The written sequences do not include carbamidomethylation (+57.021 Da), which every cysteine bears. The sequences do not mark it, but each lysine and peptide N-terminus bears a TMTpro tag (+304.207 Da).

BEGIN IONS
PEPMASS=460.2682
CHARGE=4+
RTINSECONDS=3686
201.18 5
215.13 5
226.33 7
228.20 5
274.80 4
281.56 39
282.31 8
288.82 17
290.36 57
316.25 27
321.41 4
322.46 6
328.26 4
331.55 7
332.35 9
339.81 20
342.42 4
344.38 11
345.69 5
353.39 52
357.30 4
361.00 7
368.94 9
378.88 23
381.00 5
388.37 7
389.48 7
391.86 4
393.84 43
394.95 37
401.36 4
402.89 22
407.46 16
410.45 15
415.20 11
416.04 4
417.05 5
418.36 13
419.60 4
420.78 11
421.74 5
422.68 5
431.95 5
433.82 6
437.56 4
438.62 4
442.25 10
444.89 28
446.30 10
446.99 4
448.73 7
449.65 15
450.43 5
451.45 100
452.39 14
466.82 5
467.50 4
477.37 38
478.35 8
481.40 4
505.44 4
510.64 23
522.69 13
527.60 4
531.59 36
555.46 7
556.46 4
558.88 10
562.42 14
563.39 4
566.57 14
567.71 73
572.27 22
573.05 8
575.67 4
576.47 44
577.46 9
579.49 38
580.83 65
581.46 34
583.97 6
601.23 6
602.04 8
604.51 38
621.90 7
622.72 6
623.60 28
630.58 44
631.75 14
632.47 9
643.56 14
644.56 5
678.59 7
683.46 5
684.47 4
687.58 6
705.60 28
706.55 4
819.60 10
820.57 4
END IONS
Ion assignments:
y1 +K	451.45
y2 +Q	579.49
y2²⁺	290.36
y3 +V	678.59
y3²⁺	339.81
y6²⁺ +IEV	510.64
y7²⁺ +N	567.71
b2 +GD	477.37
b3 +V	576.47
b4 +E	705.60
b5 +N	819.60
b5²⁺	410.45
b7²⁺ +IE	531.59
b8²⁺ +V	580.83
b9²⁺ +V	630.58
y2-NH3	562.42
y1 13C	452.39
b2 13C	478.35
y2-NH3 13C	563.39
b3 13C	577.46
b4 13C	706.55
b5 13C	820.57
Possible identities: {"GDVENIEVVQK": "99%"}
Mods: only the fixed ones
Elemental formula: C68[13C]14H138N16[15N]4O26
Precursor mass error: -0.3 ppm
Share of listed intensity explained: 43%
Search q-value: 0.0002
Protein match: Leucine-rich PPR motif-containing protein, mitochondrial (LRPPRC, P42704)
Protein positions: 1153-1163
Observed mass: 1837.044 Da
Order not shown by the fragments: G1-D2, I6-E7

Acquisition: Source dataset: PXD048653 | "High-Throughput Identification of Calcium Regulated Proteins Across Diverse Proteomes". organism=Homo sapiens. Sample conditions: strain: HEK293T; material: cell lysate, soluble fraction after heating; treatment: thermal gradient 42-62 °C (PISA). Proteolytic enzyme: trypsin. Spectra were recorded on Orbitrap Eclipse using CID fragmentation. The fragment scans are low resolution (about ±0.5 m/z).